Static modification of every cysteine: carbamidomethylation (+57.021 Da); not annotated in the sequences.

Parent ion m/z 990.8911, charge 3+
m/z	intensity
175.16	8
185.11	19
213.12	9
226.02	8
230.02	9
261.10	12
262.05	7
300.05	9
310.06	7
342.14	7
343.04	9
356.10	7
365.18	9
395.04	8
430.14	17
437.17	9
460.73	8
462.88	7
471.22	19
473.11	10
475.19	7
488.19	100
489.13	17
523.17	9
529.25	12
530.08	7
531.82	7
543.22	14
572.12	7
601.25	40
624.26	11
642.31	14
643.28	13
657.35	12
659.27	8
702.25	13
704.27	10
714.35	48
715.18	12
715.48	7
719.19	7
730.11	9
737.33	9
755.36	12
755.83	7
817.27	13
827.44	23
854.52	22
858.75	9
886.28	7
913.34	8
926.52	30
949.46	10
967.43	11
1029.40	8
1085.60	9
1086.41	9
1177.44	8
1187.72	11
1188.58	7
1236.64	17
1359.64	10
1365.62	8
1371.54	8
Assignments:
175.16 → y(1) +R
488.19 → y(4) +PSE
601.25 → y(5) +L
714.35 → y(6) +L
827.44 → y(7) +I
926.52 → y(8) +V
1187.72 → y(10) +NM(+15.99)
213.12 → b(2) +VI
300.05 → b(3) +S
529.25 → b(5) +TQ
642.31 → b(6) +I
755.36 → b(7) +L
854.52 → b(8) +V
967.43 → b(9) +L
624.26 → b(6)-H2O
737.33 → b(7)-H2O
185.11 → a(2)
949.46 → b(17)^2 or b(9)-H2O
489.13 → y(4) M+1
715.18 → y(6) M+1
1188.58 → y(10) M+1
Assignment: VISTQILVLPYVSQELNM(+15.99)VILLPSER (99%)
Elemental formula: C135H228N32O40S; Matched intensity: 51%; Bonds covered: 14 of 25; Order taken from the database: V1-I2, T4-Q5, P10-L16, N17-M18, P23-E25

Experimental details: The digest was prepared with trypsin. The fragments were produced by HCD. Expect fragment mass errors of up to 0.5 m/z.